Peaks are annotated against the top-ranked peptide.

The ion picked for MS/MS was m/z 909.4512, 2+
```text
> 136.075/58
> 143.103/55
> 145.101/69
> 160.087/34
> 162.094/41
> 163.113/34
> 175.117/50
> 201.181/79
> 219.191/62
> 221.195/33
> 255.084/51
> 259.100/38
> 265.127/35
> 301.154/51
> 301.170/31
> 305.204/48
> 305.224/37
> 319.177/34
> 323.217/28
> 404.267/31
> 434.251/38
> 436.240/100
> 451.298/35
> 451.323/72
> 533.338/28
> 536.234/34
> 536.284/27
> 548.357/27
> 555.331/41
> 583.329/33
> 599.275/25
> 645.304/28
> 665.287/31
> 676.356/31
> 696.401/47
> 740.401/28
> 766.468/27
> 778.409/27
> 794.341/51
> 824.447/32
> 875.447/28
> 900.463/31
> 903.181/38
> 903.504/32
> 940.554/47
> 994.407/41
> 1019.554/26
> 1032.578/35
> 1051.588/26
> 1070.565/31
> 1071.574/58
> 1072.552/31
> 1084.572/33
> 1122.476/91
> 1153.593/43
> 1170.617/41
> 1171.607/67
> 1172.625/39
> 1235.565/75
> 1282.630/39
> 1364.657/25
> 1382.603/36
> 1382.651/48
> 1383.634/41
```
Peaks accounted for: 175.117 = y1; 665.287 = y5; 794.341 = y6; 994.407 = y8; 1122.476 = y9; 1235.565 = y10; 1382.603 = y11; 583.329 = b2; 696.401 = b3; 1153.593 = b7; 1282.630 = b8; 555.331 = a2
Match: (+304.21)-MFLQAEEETMER
Confidence in the match: 99%
Backbone bonds with an ion: 8 of 11
Source protein: PX domain-containing protein (Ahy_A02g005642, A0A445E7D1)
Observed mass: 1816.888 Da
Residues the ladder does not order: A5-E6, T9-E11

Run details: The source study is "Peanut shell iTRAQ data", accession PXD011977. Material from Arachis hypogaea was analysed. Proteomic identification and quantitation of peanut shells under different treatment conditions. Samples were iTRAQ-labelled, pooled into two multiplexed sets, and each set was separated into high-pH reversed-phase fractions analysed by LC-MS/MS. Sample details: run type: fraction series; material: shell; extract: high-pH reversed-phase peptide fraction; itraq channels: mixed treatment conditions. For digestion, trypsin was used. Spectrometer: TripleTOF 5600.